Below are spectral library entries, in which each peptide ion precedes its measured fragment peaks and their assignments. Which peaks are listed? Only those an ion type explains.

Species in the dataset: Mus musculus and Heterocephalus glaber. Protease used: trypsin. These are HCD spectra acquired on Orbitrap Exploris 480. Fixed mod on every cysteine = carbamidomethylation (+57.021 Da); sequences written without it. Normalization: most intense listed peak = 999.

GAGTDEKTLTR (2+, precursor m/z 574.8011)
129.0664 435 b2
175.1188 314 y1
276.1636 293 y2
482.2609 503 y8++
490.2997 770 y4
510.7704 999 y9++
546.2943 560 y10++
565.7932 841 parent-H2O++
618.3932 619 y5
747.4372 653 y6
862.4684 933 y7
963.5125 293 y8
1020.5413 495 y9
Estimated confidence: firm

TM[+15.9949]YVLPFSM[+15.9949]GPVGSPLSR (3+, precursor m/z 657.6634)
120.0813 141 Imm-F
175.1201 108 y1
249.0913 271 b2
406.7355 163 y8++
412.1542 268 b3
472.2878 188 y4
483.2261 152 a4
511.2231 303 b4
559.3159 173 y5
616.3435 999 y6
624.3076 265 b5
642.3463 128 y13-CH4SO++
674.3382 108 y13++
715.4061 194 y7
812.4675 525 y8
869.4837 694 y9
Estimated confidence: firm